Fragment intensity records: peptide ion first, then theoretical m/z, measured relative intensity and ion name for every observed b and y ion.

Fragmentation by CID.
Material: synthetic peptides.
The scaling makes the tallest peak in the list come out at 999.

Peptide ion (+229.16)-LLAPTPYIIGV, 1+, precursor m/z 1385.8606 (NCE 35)
456.338 130 b2
527.375 370 b3
624.428 30 b4
661.392 100 y6
725.476 390 b5
859.492 220 y8
930.529 120 y9
985.592 330 b7
1043.614 60 y10
1098.676 759 b8
1211.760 999 b9
1268.782 270 b10

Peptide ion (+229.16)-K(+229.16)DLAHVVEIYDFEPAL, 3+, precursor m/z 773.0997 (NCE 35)
300.192 166 y3
611.390 30 b7^2
675.911 45 b8^2
691.330 30 y6
716.361 15 y12^2
732.453 76 b9^2
813.985 45 b10^2
871.498 182 b11^2
945.032 182 b12^2
1009.554 999 b13^2
1093.599 15 b15^2

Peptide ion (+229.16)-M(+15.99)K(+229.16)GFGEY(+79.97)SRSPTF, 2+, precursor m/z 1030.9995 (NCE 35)
364.187 30 y3
377.206 100 b1
451.219 50 y4
469.194 10 y7^2
607.320 200 y5
635.761 20 y10^2
664.271 20 y11^2
684.327 50 b7^2
694.352 230 y6
727.843 250 b8^2
734.464 460 b2
791.485 410 b3
805.894 689 b9^2
842.900 480 y12^2
849.410 639 b10^2
897.936 150 b11^2
937.382 899 y7
938.553 999 b4
948.460 589 b12^2
995.575 400 b5
1066.424 70 y8
1123.446 719 y9
1124.617 959 b6
1270.514 270 y10
1327.535 659 y11
1367.647 160 b7
1454.679 50 b8
1610.780 20 b9
1684.793 210 y12
1697.812 40 b10

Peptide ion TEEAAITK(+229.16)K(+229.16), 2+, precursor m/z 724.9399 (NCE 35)
231.098 80 b2
360.140 60 b3
376.276 430 y1
431.177 80 b4
474.336 300 y4^2
502.214 100 b5
509.855 280 y5^2
537.306 30 b8^2
545.373 589 y6^2
609.895 999 y7^2
615.298 60 b6
674.416 579 y8^2
733.534 200 y2
834.581 659 y3
947.665 250 y4
1018.703 190 y5
1073.604 200 b8
1089.740 40 y6
1218.782 60 y7

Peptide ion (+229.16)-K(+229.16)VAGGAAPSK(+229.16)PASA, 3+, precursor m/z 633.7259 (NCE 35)
248.124 21 y3
294.218 62 b1^2
343.752 94 b2^2
345.177 156 y4
379.270 187 b3^2
407.781 114 b4^2
436.292 458 b5^2
443.763 187 y7^2
471.810 781 b6^2
479.282 52 y8^2
507.329 999 b7^2
514.801 52 y9^2
543.311 52 y10^2
555.855 73 b8^2
571.822 52 y11^2
587.428 73 b1
599.371 114 b9^2
607.341 94 y12^2
656.875 21 y13^2
686.497 31 b2
702.435 73 y5
757.534 31 b3
778.000 510 b10^2
789.467 104 y6
814.555 21 b4
826.527 52 b11^2
862.045 21 b12^2
871.577 687 b5
886.520 895 y7
942.614 125 b6
957.557 146 y8
1013.651 260 b7
1028.594 31 y9
1085.615 31 y10
1110.703 10 b8
1142.637 73 y11
1213.674 31 y12
1312.742 10 y13

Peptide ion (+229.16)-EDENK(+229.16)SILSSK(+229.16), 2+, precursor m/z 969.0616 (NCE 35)
359.213 60 b1
376.276 130 y1
463.308 140 y2
474.240 310 b2
537.795 20 b5^2
550.340 310 y3
581.311 50 b6^2
603.282 120 b3
610.903 90 y7^2
637.853 50 b7^2
663.424 340 y4
667.924 280 y8^2
694.395 80 b8^2
717.325 90 b4
732.445 999 y9^2
737.911 40 b9^2
776.508 120 y5
781.427 130 b10^2
789.959 509 y10^2
863.540 280 y6
1074.583 170 b5
1161.615 150 b6
1220.798 80 y7
1274.699 180 b7
1334.841 150 y8
1387.783 280 b8
1463.883 190 y9
1474.815 80 b9
1561.847 50 b10
1578.910 90 y10

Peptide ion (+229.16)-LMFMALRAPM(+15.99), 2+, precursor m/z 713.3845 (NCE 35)
302.168 166 y5^2
343.254 333 b1
474.295 333 b2
546.817 999 b7^2
582.335 999 b8^2
621.363 166 b3
630.862 833 b9^2
674.365 333 y6
752.404 166 b4
805.406 166 y7
823.441 333 b5
936.525 166 b6
952.474 333 y8
1083.515 500 y9

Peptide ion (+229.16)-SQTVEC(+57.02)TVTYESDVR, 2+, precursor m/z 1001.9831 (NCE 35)
317.202 60 b1
389.214 10 y3
445.261 180 b2
476.246 160 y4
546.308 270 b3
605.289 80 y5
645.377 350 b4
768.352 170 y6
774.419 519 b5
779.856 10 y13^2
843.886 90 y14^2
869.400 300 y7
934.450 120 b6
968.468 150 y8
1035.498 140 b7
1069.516 160 y9
1134.566 300 b8
1229.547 380 y10
1235.614 210 b9
1358.589 440 y11
1398.677 70 b10
1457.658 180 y12
1527.720 290 b11
1558.705 160 y13
1614.752 30 b12
1686.764 100 y14
1729.779 999 b13
1828.847 90 b14

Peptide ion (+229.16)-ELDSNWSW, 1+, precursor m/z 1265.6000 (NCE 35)
359.213 40 b1
472.297 130 b2
587.324 879 b3
674.356 170 b4
679.283 10 y5
788.399 749 b5
907.394 20 y7
974.478 999 b6
1061.510 999 b7